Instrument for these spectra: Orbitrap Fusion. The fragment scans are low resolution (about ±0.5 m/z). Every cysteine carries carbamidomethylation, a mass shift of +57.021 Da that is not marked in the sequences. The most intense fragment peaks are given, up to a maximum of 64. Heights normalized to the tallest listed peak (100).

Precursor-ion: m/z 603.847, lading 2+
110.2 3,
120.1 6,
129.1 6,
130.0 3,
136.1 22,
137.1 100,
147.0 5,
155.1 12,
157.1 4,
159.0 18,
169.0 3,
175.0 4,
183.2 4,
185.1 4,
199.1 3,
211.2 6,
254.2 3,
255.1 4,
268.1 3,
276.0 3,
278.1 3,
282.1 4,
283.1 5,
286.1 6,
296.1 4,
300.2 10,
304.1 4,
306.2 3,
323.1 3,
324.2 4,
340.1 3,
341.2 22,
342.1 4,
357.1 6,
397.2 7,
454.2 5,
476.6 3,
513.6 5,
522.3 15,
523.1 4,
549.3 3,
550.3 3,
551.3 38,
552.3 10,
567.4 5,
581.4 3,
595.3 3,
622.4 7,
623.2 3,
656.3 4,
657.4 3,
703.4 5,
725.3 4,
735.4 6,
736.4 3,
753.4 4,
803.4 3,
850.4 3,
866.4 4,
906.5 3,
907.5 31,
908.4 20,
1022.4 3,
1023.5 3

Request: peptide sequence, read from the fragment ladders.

Precursor m/z = 603.847, charge = 2+, neutral mass = 1205.679 Da.

Starting from water plus a proton (19.018), the y series reads from the C-terminus:
y ion 155.1: +136.1 = residues left unassigned
y ion 341.2: +186.1 = W
y ion 551.3: +210.1 = a gap that could be L/I + P
y ion 622.4: +71.1 = A
y ion 850.4: +228.0 = a gap that could be D + L/I, or E + V, or M + P, or N + N
y ion 907.5: +57.1 = G
Remaining mass between the last y ion and MH+: 299.2 = a gap that could be L/I + W

Stepping through the b ions from the N-terminus, beginning from a proton (1.007):
b2 300.2: +299.2 = a gap that could be L/I + W
b3 357.1: +56.9 = G
b ion 656.3: +299.2 = a gap that could be L/I + W
b ion 753.4: +97.1 = P
b ion 866.4: +113.0 = L/I
Taking water and the last b ion from MH+ leaves 322.3 = residues left unassigned

Reading, N- to C-terminus: [299.2 Da]G[228.0 Da]APLW[136.1 Da] (unresolved stretches are given as masses). I and L are not distinguished.

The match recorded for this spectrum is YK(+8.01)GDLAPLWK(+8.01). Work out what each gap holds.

299.2 = YK(+8.01) (calculated 299.172)
228.0 = DL (calculated 228.111)
136.1 = K(+8.01) (calculated 136.109)
The peptide's calculated mass is 1205.678 Da.

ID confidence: confident
Peaks accounted for: 137.1 y1-H2O; 551.3 y4; 907.5 y8; 341.2 y2; 908.4 y8 13C; 159.0 imm. W; 522.3 y9^2; 155.1 y1; 552.3 y4 13C; 300.2 b2; 622.4 y5; 357.1 b3; 283.1 b2-NH3; 567.4 b5-H2O; 866.4 b8; 282.1 b2-H2O; 725.3 a7; 656.3 b6; 324.2 y2-NH3; 753.4 b7; 340.1 b3-NH3; 850.4 y7; 623.2 y5 13C